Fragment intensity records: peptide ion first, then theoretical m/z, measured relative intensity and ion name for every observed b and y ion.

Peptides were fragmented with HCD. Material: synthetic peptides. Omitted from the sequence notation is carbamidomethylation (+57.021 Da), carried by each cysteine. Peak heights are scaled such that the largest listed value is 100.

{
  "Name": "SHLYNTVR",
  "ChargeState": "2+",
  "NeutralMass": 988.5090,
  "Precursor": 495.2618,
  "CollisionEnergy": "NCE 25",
  "Mz": [175.119, 225.098, 338.182, 375.235, 451.746, 489.278, 501.246, 652.341, 716.336, 765.425],
  "ab": [7, 88, 34, 2, 28, 12, 3, 56, 2, 100],
  "ion": ["y1+", "b2+", "b3+", "y3+", "y7++", "y4+", "b4+", "y5+", "b6+", "y6+"]
}

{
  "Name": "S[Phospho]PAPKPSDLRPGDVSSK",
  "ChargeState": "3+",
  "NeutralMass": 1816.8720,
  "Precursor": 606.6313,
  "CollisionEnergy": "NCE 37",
  "Mz": [147.113, 234.145, 265.058, 321.177, 336.096, 420.245, 479.769, 535.272, 537.283, 565.274, 580.799, 629.325, 689.346, 693.373, 699.824, 741.899, 777.418, 845.448, 860.355, 958.532, 1073.559, 1129.540, 1160.591, 1257.643, 1385.738],
  "ab": [15, 18, 9, 10, 11, 20, 92, 1, 2, 1, 4, 100, 15, 20, 1, 37, 7, 1, 3, 16, 3, 7, 3, 49, 2],
  "ion": ["y1+", "y2+", "b2+", "y3+", "b3+", "y4+", "y9++", "y5+", "y10++", "b10++", "y11++", "y12++", "y7+", "y13++", "b13++", "y14++", "y15++", "y8+", "b8+", "y9+", "y10+", "b10+", "y11+", "y12+", "y13+"]
}

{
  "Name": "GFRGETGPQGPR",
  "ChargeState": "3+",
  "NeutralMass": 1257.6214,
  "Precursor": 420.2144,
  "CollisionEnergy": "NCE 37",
  "Mz": [136.589, 175.119, 205.097, 272.172, 277.656, 306.167, 329.193, 353.169, 361.198, 418.220, 457.252, 527.773, 547.262, 554.305, 611.326, 648.310, 705.331, 712.374],
  "ab": [2, 31, 5, 15, 28, 1, 100, 2, 16, 7, 70, 1, 24, 39, 12, 6, 39, 1],
  "ion": ["y2++", "y1+", "b2+", "y2+", "y5++", "y6++", "y3+", "b7++", "b3+", "b4+", "y4+", "y10++", "b5+", "y5+", "y6+", "b6+", "b7+", "y7+"]
}

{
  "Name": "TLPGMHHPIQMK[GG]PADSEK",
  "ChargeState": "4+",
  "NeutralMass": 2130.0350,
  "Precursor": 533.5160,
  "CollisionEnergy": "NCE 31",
  "Mz": [147.113, 215.139, 275.129, 276.155, 323.656, 363.187, 436.216, 444.725, 478.214, 510.245, 528.271, 549.251, 556.787, 574.274, 588.284, 607.291, 622.307, 630.816, 637.313, 639.642, 646.304, 662.317, 677.336, 679.343, 743.376, 747.872, 816.402, 881.922, 888.442, 910.433, 1019.483, 1147.541, 1357.678],
  "ab": [12, 35, 2, 2, 15, 13, 1, 2, 7, 3, 9, 7, 2, 4, 2, 6, 8, 3, 11, 95, 100, 3, 2, 14, 4, 5, 3, 3, 6, 8, 7, 4, 2],
  "ion": ["y1+", "b2+", "y5++", "y2+", "y6++", "y3+", "b8++", "y7++", "y4+", "y8++", "b13+++", "y5+", "b10++", "y9++", "y14+++", "y15+++", "b11++", "y10++", "b6+", "y16+++", "y6+", "b17+++", "y17+++", "y11++", "b12++", "y12++", "y13++", "y14++", "y7+", "y15++", "y8+", "y9+", "y11+"]
}

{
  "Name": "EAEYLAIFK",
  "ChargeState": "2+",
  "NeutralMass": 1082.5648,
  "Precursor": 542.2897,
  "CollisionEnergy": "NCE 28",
  "Mz": [147.113, 201.087, 294.181, 296.197, 330.130, 377.729, 407.265, 477.768, 478.302, 591.386, 677.314, 754.450, 883.492, 954.529],
  "ab": [18, 18, 65, 2, 7, 7, 36, 1, 100, 86, 2, 81, 50, 9],
  "ion": ["y1+", "b2+", "y2+", "y5++", "b3+", "y6++", "y3+", "y8++", "y4+", "y5+", "b6+", "y6+", "y7+", "y8+"]
}